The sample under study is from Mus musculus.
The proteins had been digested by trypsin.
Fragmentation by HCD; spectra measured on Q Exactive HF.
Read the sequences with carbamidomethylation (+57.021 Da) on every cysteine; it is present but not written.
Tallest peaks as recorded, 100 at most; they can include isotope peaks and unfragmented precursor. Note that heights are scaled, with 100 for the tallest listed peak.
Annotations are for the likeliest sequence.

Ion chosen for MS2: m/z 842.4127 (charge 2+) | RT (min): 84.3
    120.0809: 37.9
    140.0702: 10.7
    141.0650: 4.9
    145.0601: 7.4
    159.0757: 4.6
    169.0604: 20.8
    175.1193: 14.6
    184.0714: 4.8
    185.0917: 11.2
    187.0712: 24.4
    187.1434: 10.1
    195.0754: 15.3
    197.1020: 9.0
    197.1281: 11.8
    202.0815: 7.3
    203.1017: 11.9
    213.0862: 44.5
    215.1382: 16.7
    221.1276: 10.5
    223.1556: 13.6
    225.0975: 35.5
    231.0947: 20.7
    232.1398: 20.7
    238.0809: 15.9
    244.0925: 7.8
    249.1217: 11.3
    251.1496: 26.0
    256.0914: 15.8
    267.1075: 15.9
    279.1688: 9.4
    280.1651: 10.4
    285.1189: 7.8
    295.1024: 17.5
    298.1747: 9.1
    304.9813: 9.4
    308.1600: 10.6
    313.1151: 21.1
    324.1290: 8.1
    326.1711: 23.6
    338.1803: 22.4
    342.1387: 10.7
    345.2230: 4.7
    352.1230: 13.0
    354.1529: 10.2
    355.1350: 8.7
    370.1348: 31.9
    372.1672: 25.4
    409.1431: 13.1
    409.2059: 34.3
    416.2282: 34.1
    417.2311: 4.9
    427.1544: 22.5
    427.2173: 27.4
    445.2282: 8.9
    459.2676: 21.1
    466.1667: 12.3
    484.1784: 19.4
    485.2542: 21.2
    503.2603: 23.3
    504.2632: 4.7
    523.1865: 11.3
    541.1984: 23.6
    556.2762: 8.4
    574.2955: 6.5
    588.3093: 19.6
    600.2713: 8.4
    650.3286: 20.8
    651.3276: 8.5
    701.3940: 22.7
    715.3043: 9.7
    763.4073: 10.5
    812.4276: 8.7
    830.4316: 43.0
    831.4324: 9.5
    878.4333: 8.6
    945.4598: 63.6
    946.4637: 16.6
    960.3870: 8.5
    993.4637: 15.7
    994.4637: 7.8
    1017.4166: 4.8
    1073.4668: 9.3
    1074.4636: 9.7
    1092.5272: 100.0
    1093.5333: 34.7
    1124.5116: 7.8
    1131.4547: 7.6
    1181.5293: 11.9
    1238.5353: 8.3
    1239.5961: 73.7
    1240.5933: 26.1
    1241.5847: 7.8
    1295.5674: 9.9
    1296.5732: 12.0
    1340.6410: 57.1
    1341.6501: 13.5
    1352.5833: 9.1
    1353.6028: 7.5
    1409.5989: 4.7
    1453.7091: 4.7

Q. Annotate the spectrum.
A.
y9 1092.5272
y10 1239.5961
y8 945.4598
y11 1340.6410
b2-H2O 213.0862
y7 830.4316
imm(F) 120.0809
y9 iso1 1093.5333
b4-H2O 427.2173
y10 iso1 1240.5933
b3-H2O 326.1711
y6 701.3940
y4 459.2676
y2 232.1398
b2 231.0947
y5 588.3093
y8 iso1 946.4637
y1 175.1193
y11 iso1 1341.6501
a2 203.1017
y7 iso1 831.4324
b4 445.2282
y7-H2O 812.4276
a4 417.2311
y12 1453.7091
y3 345.2230

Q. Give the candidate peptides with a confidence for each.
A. ETLTFFDELENIGR
Certainty: confident, 99%

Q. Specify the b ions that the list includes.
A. b2 and b4.

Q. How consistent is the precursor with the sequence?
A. Referenced to the computed m/z of 842.4149, the error is -2.6 ppm.

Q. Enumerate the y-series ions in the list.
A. y1, y2, y3, y4, y5, y6, y7, y8, y9, y10, y11 and y12.